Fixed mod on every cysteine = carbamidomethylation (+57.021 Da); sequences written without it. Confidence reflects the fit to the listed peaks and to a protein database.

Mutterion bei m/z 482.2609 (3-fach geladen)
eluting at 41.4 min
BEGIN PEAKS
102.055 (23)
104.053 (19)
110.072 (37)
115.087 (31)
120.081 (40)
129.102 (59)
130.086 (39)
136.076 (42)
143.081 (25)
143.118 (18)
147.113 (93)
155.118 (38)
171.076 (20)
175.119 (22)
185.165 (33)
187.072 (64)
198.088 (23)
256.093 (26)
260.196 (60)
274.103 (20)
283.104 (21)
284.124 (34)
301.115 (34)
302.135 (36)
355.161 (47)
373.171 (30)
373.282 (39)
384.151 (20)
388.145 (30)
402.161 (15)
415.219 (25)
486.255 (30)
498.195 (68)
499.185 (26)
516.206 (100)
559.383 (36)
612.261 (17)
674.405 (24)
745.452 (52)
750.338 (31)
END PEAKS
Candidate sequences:
  QSGENIAADSVLIK (99%)
Modified residues: none; Theoretical neutral mass: 1443.7569 Da; Mass error: +2.7 ppm; Bond coverage: 8 of 13; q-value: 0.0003; Protein: Antigen p83/100 (TPE_2735, S5ZR96); Order not shown by the fragments: Q1-E4, I6-A7, S10-V11
Identified fragments: 516.206 -> b5; 147.113 -> y1; 498.195 -> b5-H2O; 187.072 -> internal-GE; 260.196 -> y2; 129.102 -> y1-H2O; 745.452 -> y7; 373.282 -> y3; 130.086 -> y1-NH3; 302.135 -> internal-DSV; 559.383 -> y5; 301.115 -> internal-GEN; 284.124 -> internal-DSV-H2O; 115.087 -> internal-AA-CO; 388.145 -> internal-SGEN; 373.171 -> internal-ADSV; 499.185 -> b5-NH3; 256.093 -> b3-NH3; 415.219 -> internal-DSVL; 143.081 -> internal-AA; 674.405 -> y6; 198.088 -> b2-H2O; 102.055 -> E immonium; 283.104 -> internal-GEN-H2O; 384.151 -> b4-H2O; 274.103 -> internal-SGE; 612.261 -> b6-NH3; 402.161 -> b4

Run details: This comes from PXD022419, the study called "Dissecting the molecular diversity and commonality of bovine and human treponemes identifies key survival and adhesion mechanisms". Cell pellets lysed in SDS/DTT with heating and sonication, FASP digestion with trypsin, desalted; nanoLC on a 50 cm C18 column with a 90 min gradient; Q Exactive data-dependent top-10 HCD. Sample conditions: organism: Treponema pedis; material: cell pellet. Enzymatic digestion was performed using trypsin. Which instrument? Q Exactive.